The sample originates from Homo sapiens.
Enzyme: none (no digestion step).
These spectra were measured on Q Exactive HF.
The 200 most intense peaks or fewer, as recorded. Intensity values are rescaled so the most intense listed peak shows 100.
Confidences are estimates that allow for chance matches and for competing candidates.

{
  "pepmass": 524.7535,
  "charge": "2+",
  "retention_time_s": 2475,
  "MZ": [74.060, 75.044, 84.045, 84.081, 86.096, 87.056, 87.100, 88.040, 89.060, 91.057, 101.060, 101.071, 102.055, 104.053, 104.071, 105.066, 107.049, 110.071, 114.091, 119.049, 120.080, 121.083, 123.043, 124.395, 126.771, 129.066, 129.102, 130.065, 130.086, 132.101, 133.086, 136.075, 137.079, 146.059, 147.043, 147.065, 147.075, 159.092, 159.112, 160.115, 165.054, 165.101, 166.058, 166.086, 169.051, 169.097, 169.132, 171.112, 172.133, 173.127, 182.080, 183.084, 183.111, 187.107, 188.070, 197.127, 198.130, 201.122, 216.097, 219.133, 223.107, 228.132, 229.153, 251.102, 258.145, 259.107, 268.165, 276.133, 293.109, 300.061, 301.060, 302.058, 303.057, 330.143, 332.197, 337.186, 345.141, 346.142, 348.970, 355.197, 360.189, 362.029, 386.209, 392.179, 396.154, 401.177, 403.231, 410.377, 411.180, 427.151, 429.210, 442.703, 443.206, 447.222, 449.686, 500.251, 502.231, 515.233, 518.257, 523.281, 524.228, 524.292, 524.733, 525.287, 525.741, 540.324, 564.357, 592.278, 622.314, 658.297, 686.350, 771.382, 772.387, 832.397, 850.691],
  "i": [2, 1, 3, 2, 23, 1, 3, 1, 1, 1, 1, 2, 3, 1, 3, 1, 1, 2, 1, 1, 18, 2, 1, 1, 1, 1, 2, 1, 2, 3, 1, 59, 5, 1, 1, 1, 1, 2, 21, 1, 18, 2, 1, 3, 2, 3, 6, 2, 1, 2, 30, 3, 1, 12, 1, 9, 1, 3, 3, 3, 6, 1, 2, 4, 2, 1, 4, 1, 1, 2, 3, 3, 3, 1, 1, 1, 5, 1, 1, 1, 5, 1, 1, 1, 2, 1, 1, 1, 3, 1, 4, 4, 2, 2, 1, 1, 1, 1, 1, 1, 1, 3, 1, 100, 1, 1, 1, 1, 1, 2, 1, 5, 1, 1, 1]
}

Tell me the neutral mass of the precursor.
Computed: 1047.492 Da. Method: (m/z − 1.00728) × 2.

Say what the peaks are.
182.080 y1 | 345.141 y2 | 187.107 b2 | 258.145 b3 | 355.197 b4 | 169.097 b2-H2O | 337.186 b4-H2O | 686.350 b7-H2O | 159.112 a2 | 268.165 internal VAP | 360.189 internal PVY | 447.222 internal PVYS | 136.075 immonium Y | 137.079 immonium Y M+1 | 160.115 a2 M+1 | 183.084 y1 M+1 | 346.142 y2 M+1

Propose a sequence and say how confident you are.
SVAPVYSYY
Est. probability: 98%

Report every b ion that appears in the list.
b2, b3 and b4.

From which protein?
Adipocyte enhancer-binding protein 1 (AEBP1, Q8IUX7), residues 541 to 549.

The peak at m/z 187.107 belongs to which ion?
The peak at m/z 187.107 comes from b2, that is, the first 2 residues (SV), charge 1+.